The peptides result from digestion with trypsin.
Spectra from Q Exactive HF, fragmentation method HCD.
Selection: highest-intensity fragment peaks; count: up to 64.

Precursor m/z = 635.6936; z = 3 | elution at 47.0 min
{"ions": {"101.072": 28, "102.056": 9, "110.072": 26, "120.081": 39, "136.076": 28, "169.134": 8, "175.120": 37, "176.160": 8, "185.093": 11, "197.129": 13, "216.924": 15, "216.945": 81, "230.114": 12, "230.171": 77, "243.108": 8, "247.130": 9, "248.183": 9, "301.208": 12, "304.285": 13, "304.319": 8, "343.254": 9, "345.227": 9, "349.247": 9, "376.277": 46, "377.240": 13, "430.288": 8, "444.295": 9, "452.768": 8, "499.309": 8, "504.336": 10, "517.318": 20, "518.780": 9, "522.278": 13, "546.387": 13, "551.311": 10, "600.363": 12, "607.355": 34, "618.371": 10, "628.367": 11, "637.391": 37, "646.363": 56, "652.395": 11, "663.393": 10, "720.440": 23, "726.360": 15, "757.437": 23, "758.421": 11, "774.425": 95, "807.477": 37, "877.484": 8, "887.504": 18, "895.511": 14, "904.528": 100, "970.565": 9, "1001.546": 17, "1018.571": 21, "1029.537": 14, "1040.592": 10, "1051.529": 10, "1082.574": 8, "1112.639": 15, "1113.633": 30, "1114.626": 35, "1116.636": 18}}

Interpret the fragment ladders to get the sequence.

Precursor record: m/z 635.6936 | charge 3+ | neutral mass 1904.059 Da.

y series (read from the C-terminus; start 19.018, water plus a proton):
y1 175.120: +156.102 = R
y3 345.227: +170.107 = tentatively A + V, or G + L/I, order unknown
y4 444.295: +99.068 = V
y5 607.355: +163.060 = Y
y6 720.440: +113.085 = L/I
y7 807.477: +87.037 = S
y8 904.528: +97.051 = P
y9 1018.571: +114.043 = N
Gap between the last y ion and the whole peptide (MH+): 886.50 = an open gap

The b ladder begins at 1.007 (a proton) and is read from the N-terminus:
b1 343.254: +342.247 = L/I with the terminal +229.16
b2 430.288: +87.034 = S
b3 517.318: +87.030 = S
b4 646.363: +129.045 = E
b5 774.425: +128.062 = Q
b6 887.504: +113.079 = L/I
b7 1001.546: +114.042 = N

Reading, N- to C-terminus: (+229.16)-LSSEQLNPSLYV[170.107 Da]R (unresolved stretches are given as masses). L stands for leucine or isoleucine, which have the same mass.

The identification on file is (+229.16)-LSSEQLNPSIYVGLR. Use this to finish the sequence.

170.107: GL, 170.106 by calculation
Total: 1904.057 Da calculated, 1904.059 Da from the precursor.

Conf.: 0.99
Marked peaks:
101.072: imm. Q
102.056: imm. E
136.076: imm. Y
175.120: y1
185.093: int(PS)
230.171: intact tag
343.254: b1
345.227: y3
430.288: b2
444.295: y4
452.768: y8^2
499.309: b3-H2O
517.318: b3
607.355: y5
618.371: a4
646.363: b4
720.440: y6
774.425: b5
807.477: y7
887.504: b6
904.528: y8
1001.546: b7
1018.571: y9
1113.633: y10-H2O
1114.626: y10-NH3